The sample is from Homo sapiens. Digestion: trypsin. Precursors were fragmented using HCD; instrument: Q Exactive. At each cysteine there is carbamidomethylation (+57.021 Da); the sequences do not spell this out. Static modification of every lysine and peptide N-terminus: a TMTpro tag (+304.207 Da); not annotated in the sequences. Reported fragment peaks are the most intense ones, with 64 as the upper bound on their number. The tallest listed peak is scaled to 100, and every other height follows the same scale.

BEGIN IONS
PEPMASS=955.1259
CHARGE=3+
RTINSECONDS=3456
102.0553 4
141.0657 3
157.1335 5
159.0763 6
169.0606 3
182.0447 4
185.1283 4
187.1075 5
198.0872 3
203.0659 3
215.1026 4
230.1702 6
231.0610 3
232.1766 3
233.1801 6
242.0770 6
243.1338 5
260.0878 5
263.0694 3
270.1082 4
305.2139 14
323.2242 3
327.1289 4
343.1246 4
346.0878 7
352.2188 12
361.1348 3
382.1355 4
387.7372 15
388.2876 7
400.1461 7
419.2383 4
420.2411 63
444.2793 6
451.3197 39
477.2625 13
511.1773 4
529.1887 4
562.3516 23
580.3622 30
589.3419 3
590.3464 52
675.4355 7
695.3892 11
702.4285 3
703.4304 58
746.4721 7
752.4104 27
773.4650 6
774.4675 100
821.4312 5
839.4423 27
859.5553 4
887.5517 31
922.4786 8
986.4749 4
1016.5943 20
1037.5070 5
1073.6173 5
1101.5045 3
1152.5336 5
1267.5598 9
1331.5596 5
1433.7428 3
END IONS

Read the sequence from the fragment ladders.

Converting the precursor at m/z 955.1259 (3+) to neutral mass gives 2862.356 Da.

y series (read from the C-terminus; start 19.018, water plus a proton):
y1 451.3197: +432.3019 = K(+304.21)
y2 580.3622: +129.0425 = E
y3 695.3892: +115.0270 = D
y4 752.4104: +57.0212 = G
y5 839.4423: +87.0319 = S
y6 986.4749: +147.0326 = M(+15.99)
y7 1101.5045: +115.0296 = D
y9 1331.5596: +230.0551 = maybe D + D
Subtract the last y ion from the whole peptide (MH+): 1531.80 = a gap, not read here

b series, read from the N-terminus, beginning at a proton (1.007):
b1 420.2411: +419.2338 = maybe D, after taking off the terminal +304.21
b2 477.2625: +57.0214 = G
b3 590.3464: +113.0839 = L/I
b4 703.4304: +113.0840 = L/I
b5 774.4675: +71.0371 = A
b6 887.5517: +113.0842 = L/I
b7 1016.5943: +129.0426 = E
b8 1073.6173: +57.0230 = G
b? 1433.7428: +360.1255 = a gap, not read here

Between the cleavages of b 1433.7428 and y 1331.5596, by the precursor mass: 99.07 = V

Putting the steps together: [419.2338]GLLALEG[360.1255]V[230.0551]DM[+15.9949]SGDEK. This is not a full sequence. Mass does not tell L from I, so L stands for either.

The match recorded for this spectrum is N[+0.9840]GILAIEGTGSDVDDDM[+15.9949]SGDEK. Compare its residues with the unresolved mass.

419.2338: [+304.2071]-N[+0.9840], 419.234 by calculation
360.1255: TGSD, 360.128 by calculation
230.0551: DD, 230.054 by calculation
Calculated mass 2862.357 Da; observed 2862.356 Da.

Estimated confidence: very high, 99%
Explained peaks: 774.4675 b5, 420.2411 b1, 703.4304 b4, 590.3464 b3, 451.3197 y1, 887.5517 b6, 580.3622 y2, 752.4104 y4, 839.4423 y5, 562.3516 a3, 1016.5943 b7, 305.2139 whole tag, 477.2625 b2, 695.3892 y3, 1267.5598 y9-CH4SO, 922.4786 y6-CH4SO, 675.4355 a4, 346.0878 DDD internal, 746.4721 a5, 159.0763 GT internal, 242.0770 GSD-H2O internal, 187.1075 DV-CO internal, 1037.5070 y7-CH4SO, 1073.6173 b8, 821.4312 y5-H2O, 1152.5336 y8-CH4SO, 243.1338 IE internal, 260.0878 GSD internal, 1331.5596 y9, 157.1335 LA-CO internal, 859.5553 a6, 185.1283 LA internal, 215.1026 DV internal, 986.4749 y6, 102.0553 immonium E, 361.1348 TGSD internal, 263.0694 DM[+15.9949] internal, 203.0659 SD internal, 231.0610 DD internal, 141.0657 GT-H2O internal, 1101.5045 y7, 1433.7428 b12